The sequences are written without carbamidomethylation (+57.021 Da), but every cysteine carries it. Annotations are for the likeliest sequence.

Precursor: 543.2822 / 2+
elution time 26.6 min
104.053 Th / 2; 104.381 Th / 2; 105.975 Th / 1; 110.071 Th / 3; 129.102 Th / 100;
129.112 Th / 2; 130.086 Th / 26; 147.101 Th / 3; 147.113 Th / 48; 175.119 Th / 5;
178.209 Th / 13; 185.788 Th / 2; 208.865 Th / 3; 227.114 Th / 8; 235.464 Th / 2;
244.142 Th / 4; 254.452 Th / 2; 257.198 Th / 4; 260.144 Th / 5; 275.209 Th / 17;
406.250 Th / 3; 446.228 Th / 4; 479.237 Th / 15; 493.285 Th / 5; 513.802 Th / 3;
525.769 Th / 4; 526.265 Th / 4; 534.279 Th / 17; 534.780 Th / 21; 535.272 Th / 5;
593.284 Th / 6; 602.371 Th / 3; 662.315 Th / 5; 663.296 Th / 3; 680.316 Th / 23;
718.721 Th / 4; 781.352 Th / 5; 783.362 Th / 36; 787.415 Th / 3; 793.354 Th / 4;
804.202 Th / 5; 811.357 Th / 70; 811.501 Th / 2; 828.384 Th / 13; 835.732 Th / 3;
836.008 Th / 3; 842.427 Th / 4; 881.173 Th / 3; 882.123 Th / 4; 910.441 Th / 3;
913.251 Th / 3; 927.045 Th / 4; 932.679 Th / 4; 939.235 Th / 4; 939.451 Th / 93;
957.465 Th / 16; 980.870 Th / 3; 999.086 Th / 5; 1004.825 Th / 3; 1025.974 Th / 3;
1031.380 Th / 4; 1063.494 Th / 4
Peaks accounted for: 147.11 (y(1) +K), 275.21 (y(2) +K), 406.25 (y(3) +M), 493.29 (y(4) +S), 842.43 (y(6) +WY), 244.14 (b(2) +SR), 593.28 (b(4) +WY), 680.32 (b(5) +S), 811.36 (b(6) +M), 939.45 (b(7) +K), 129.10 (y(1)-H2O), 130.09 (y(1)-NH3), 257.20 (y(2)-H2O), 227.11 (b(2)-NH3), 663.30 (b(5)-NH3), 793.35 (b(6)-H2O), 783.36 (a(6)), 534.28 (precursor-H2O++), 260.14 (internal MK), 104.05 (M immonium), 534.78 (precursor-H2O++ M+1)
Best hit: SRWYSMKK (confidence 99%)
Explained intensity: 73% | Backbone bonds with an ion: 5 of 7 | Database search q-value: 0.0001 | Neutral mass: 1084.550 Da

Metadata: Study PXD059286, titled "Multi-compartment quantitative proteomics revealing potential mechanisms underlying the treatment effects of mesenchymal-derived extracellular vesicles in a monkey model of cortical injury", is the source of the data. Species sampled: Macaca mulatta. High Select depletion of abundant plasma proteins, detergent-cocktail extraction, precipitation and on-pellet trypsin digestion (SEPOD); nano-LC on 65 cm CSH C18 column, 180 min gradient, Orbitrap Fusion Lumos DDA, 240k MS1, HCD MS2 in Orbitrap. Conditions of this sample: material: depleted plasma; health: cortical injury of primary motor cortex; time: 14 days after injury (before second infusion). Proteolytic enzyme: trypsin. Fragment spectra were generated by HCD and measured on Orbitrap Fusion Lumos.